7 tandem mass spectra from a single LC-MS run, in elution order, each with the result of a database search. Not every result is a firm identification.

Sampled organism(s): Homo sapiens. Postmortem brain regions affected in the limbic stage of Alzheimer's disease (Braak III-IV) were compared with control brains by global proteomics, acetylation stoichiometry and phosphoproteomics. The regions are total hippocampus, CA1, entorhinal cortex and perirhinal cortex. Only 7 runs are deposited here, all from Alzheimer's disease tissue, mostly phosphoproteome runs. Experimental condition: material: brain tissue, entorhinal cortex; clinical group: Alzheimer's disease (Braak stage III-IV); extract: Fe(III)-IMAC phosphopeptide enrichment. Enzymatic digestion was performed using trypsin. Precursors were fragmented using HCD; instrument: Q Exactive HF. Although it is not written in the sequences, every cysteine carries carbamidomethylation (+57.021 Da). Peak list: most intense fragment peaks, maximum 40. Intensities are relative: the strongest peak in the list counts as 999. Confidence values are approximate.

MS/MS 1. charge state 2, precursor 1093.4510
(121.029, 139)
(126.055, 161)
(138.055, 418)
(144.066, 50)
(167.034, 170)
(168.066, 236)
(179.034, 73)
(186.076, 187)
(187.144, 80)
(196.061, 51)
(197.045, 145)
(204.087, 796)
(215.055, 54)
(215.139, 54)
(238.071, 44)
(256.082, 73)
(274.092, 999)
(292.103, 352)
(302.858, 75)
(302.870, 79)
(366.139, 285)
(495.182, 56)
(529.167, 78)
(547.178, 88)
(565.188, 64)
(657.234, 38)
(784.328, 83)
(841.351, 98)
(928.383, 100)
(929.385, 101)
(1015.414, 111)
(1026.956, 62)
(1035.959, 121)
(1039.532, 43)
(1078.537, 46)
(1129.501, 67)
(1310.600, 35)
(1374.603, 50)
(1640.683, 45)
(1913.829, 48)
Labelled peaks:
* 784.328 = y(7)
* 841.351 = y(8) +G
* 928.383 = y(9) +S
* 1015.414 = y(10) +S
* 215.139 = b(2) +TL
* 187.144 = a(2)
* 929.385 = y(9)+i
Proposed peptides:
1. TLSQSSES[+79.9663]GTLSSGPPGHTM[+15.9949]E (confidence 20%)
2. TLSQSSESGT[+79.9663]LSSGPPGHTM[+15.9949]E (confidence 20%)
3. TLSQS[+79.9663]SESGTLSSGPPGHTM[+15.9949]E (confidence 15%)
4. TLS[+79.9663]QSSESGTLSSGPPGHTM[+15.9949]E (confidence 10%)
Localization is not certain.

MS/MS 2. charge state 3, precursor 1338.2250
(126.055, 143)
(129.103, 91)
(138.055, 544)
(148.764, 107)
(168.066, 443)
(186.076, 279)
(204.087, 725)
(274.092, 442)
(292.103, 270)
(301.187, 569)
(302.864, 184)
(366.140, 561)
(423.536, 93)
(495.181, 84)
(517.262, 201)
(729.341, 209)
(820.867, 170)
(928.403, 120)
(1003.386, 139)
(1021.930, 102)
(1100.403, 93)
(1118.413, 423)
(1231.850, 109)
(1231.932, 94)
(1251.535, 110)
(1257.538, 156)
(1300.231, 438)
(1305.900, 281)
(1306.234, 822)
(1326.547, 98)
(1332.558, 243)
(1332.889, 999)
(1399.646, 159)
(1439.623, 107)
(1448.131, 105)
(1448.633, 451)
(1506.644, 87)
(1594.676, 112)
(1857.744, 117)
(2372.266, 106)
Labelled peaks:
* 301.187 = y(3) +GPK
* 517.262 = y(5) +TN[+0.9840]
* 729.341 = y(7) +PD
* 928.403 = y(18)(2+)
* 1448.131 = y(28)(2+)
* 1003.386 = b(9)
* 1118.413 = b(10) +D
* 1021.930 = b(19)(2+)
* 129.103 = y(1)-18
* 1439.623 = y(28)-17(2+)
* 1100.403 = b(10)-18
* 1332.558 = precursor-17(3+)
* 1332.889 = precursor-17(3+)+i
Proposed peptides:
1. EDEKGDDVDDPENQNSALADT[+79.9663]DASGGLTKESPDTN[+0.9840]GPK (confidence 60%)

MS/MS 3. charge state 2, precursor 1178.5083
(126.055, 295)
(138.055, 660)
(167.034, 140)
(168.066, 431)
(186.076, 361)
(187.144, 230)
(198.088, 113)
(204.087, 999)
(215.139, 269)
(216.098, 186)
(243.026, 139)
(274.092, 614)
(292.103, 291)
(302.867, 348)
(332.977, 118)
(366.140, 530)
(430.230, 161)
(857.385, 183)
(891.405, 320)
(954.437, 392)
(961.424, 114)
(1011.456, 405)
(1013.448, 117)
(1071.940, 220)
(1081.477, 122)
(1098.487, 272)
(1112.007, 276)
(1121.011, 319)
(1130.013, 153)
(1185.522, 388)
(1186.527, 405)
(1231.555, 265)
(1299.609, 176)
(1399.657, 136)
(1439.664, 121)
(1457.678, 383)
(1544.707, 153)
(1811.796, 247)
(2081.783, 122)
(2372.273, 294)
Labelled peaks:
* 857.385 = y(8)
* 954.437 = y(9) +P
* 1011.456 = y(10) +G
* 1098.487 = y(11) +S
* 1185.522 = y(12) +S
* 1399.657 = y(14) +TL
* 215.139 = b(2) +TL
* 430.230 = b(4) +SQ
* 187.144 = a(2)
* 1186.527 = y(12)+i
Proposed peptides:
1. TLSQS[+79.9663]SESGTLSSGPPGHTMEVS (confidence 35%)
2. TLSQSS[+79.9663]ESGTLSSGPPGHTMEVS (confidence 30%)
3. TLSQSSES[+79.9663]GTLSSGPPGHTMEVS (confidence 20%)
Localization is not certain.

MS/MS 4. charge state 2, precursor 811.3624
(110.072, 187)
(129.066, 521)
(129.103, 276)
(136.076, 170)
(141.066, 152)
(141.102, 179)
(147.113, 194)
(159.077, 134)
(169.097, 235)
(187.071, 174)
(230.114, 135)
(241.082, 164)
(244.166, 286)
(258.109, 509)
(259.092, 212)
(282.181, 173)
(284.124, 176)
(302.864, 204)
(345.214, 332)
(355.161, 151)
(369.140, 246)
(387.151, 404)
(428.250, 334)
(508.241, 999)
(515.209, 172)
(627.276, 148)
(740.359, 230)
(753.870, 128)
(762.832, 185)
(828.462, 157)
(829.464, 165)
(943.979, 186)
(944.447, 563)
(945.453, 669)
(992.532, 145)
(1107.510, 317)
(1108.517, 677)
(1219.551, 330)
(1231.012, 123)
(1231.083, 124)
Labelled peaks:
* 147.113 = y(1) +K
* 345.214 = y(3) +PT
* 627.276 = y(5) +TT[+79.9663]
* 740.359 = y(6) +L
* 944.447 = y(8) +GF
* 1107.510 = y(9) +Y
* 129.066 = b(2) +GA
* 258.109 = b(3) +E
* 387.151 = b(4) +E
* 515.209 = b(5) +Q
* 129.103 = y(1)-18
* 428.250 = y(4)-98
* 369.140 = b(4)-18
* 230.114 = a(3)
* 136.076 = immonium Y
* 945.453 = y(8)+i
Proposed peptides:
1. GAEEQYGFLTT[+79.9663]PTK (confidence 95%)
Monoisotopic mass: 1620.7073 Da; Specificity: one end was not made by the enzyme

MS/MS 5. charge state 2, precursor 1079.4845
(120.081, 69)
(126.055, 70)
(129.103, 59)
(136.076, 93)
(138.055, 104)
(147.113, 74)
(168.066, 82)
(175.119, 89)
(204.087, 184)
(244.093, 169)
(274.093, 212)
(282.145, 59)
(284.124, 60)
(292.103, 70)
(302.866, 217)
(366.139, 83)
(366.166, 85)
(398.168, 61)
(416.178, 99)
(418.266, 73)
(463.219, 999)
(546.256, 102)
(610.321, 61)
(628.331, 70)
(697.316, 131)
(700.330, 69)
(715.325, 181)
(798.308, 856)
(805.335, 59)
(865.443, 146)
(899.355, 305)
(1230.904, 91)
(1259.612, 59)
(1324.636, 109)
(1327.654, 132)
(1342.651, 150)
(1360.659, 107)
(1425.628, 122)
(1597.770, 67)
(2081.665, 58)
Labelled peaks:
* 366.166 = y(3) +PSY
* 463.219 = y(4) +P
* 798.308 = y(7) +PGT[+79.9663]
* 899.355 = y(8) +T
* 1425.628 = y(14)
* 1259.612 = b(14)
* 1360.659 = b(15) +T
* 546.256 = y(5)-98
* 700.330 = y(7)-98
* 1327.654 = y(14)-98
* 416.178 = b(5)-18
* 715.325 = b(8)-18
* 1342.651 = b(15)-18
* 1597.770 = b(18)-98
* 282.145 = internal PPS
* 136.076 = immonium Y
Proposed peptides:
1. SGTSTPTTPGSTAITPGT[+79.9663]PPSY (confidence 90%)
Monoisotopic mass: 2156.9515 Da; Specificity: one end was not made by the enzyme

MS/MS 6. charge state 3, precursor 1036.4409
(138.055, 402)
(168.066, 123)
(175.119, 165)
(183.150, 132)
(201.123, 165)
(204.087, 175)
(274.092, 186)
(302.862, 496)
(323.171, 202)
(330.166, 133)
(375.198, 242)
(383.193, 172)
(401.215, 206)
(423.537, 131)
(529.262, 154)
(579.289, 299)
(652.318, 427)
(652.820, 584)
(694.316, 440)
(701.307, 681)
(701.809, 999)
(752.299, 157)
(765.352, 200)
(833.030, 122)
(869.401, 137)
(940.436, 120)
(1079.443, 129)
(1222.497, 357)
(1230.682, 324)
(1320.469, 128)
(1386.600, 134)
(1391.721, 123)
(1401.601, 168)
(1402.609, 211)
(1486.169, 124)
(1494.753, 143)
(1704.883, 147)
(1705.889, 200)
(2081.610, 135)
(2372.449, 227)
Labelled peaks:
* 175.119 = y(1) +R
* 375.198 = y(3) +AE
* 579.289 = y(5) +GF
* 694.316 = y(6) +N[+0.9840]
* 765.352 = y(7) +A
* 330.166 = b(3) +ESL
* 529.262 = b(5) +AQ
* 869.401 = b(9)
* 940.436 = b(10) +A
* 1386.600 = b(14)
* 1222.497 = y(12)-18
* 383.193 = b(4)-18
Proposed peptides:
1. ESLAQGPDAATTDELS[+79.9663]SLGSDSEAN[+0.9840]GFAER at M+1 (confidence 90%)
Monoisotopic mass: 3105.2936 Da

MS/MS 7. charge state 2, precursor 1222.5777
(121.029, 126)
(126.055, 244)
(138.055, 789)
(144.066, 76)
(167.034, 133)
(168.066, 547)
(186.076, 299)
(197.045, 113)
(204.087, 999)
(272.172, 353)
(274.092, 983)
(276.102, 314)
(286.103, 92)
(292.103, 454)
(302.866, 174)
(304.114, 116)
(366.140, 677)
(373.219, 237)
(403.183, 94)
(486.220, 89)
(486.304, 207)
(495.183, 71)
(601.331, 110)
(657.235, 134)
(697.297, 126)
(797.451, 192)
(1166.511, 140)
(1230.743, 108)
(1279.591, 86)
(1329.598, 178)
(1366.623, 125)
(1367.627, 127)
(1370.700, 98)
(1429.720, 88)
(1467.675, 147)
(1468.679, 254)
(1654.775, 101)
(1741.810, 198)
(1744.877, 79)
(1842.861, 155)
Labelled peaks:
* 272.172 = y(2) +PR
* 373.219 = y(3) +T
* 486.304 = y(4) +L
* 601.331 = y(5) +D
* 797.451 = y(7) +PV
* 1166.511 = y(10) +DSS[+79.9663]
* 1279.591 = y(11) +L
* 1366.623 = y(12) +S
* 1467.675 = y(13) +T
* 304.114 = b(3) +SSE
* 403.183 = b(4) +V
* 286.103 = b(3)-18
* 1367.627 = y(12)+i
* 1468.679 = y(13)+i
Proposed peptides:
1. SSEVSLTSSVTSLDSS[+79.9663]PVDLTPR (confidence 80%)
2. SSEVSLTSSVTSLDS[+79.9663]SPVDLTPR (confidence 15%)
Localization is not certain.